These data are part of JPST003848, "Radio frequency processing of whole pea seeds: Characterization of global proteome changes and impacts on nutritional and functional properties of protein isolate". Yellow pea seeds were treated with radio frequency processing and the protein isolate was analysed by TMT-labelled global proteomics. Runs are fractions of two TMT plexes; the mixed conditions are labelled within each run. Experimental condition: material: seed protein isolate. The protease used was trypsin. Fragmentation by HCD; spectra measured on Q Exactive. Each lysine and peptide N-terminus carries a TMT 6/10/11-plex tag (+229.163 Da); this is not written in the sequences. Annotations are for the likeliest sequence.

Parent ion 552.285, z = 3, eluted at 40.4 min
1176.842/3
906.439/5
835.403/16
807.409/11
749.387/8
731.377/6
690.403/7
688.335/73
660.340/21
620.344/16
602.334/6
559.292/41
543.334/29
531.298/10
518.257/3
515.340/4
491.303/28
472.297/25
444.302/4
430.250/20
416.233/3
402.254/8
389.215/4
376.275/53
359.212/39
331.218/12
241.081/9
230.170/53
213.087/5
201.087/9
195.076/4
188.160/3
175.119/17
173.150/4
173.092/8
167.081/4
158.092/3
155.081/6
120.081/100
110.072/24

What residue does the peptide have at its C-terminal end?
K, that is, lysine.

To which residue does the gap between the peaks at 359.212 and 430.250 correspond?
For a gap of 71.038, the match is alanine (A), with residue mass 71.037.

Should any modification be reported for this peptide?
The answer is no.

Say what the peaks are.
imm. F at 120.081 | int(AE-CO) at 173.092 | int(AE) at 201.087 | whole tag at 230.170 | a1 at 331.218 | b1 at 359.212 | y1 at 376.275 | a2 at 402.254 | b2 at 430.250 | y2 at 491.303 | a3 at 531.298 | b3 at 559.292 | y3-H2O at 602.334 | y3 at 620.344 | a4 at 660.340 | b4 at 688.335 | y4-H2O at 731.377 | y4 at 749.387 | a5 at 807.409 | b5 at 835.403 | b6 at 906.439

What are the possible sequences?
EAEEFAEEDK, probability 0.90

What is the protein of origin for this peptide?
Luminal-binding protein 4 (KIW84_070677, A0A9D4ZUW7, Pisum sativum), residues 612 to 621 (other genes whose proteins hold it: 1).